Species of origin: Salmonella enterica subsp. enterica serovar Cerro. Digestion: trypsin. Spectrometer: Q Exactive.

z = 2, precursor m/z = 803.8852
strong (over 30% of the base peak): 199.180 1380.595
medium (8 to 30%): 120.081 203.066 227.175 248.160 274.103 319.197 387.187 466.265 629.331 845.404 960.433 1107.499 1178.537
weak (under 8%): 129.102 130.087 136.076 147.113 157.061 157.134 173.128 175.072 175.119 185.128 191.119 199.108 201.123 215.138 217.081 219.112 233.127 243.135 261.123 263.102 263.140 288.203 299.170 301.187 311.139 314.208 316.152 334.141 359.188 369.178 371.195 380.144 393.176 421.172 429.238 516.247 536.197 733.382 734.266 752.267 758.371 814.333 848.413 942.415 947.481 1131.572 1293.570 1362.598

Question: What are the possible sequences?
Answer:
  LISDAFDSEYFATK (confidence 99%)

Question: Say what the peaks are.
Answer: 120.081 -> F immonium | 129.102 -> y1-H2O | 130.087 -> y1-NH3 | 136.076 -> Y immonium | 147.113 -> y1 | 173.128 -> internal IS-CO | 175.072 -> internal SD-CO | 191.119 -> internal AF-CO | 199.180 -> a2 | 201.123 -> internal IS | 203.066 -> internal SD | 217.081 -> internal SE | 219.112 -> internal AF | 227.175 -> b2 | 248.160 -> y2 | 263.102 -> internal FD | 274.103 -> internal SDA | 301.187 -> y3-H2O | 311.139 -> internal YF | 314.208 -> b3 | 316.152 -> internal ISD | 319.197 -> y3 | 334.141 -> internal DAF | 380.144 -> internal SEY | 387.187 -> internal ISDA | 421.172 -> internal SDAF | 429.238 -> b4 | 466.265 -> y4 | 629.331 -> y5 | 758.371 -> y6 | 845.404 -> y7 | 942.415 -> y8-H2O | 960.433 -> y8 | 1107.499 -> y9 | 1178.537 -> y10 | 1293.570 -> y11 | 1362.598 -> y12-H2O | 1380.595 -> y12

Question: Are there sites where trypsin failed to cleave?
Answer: No.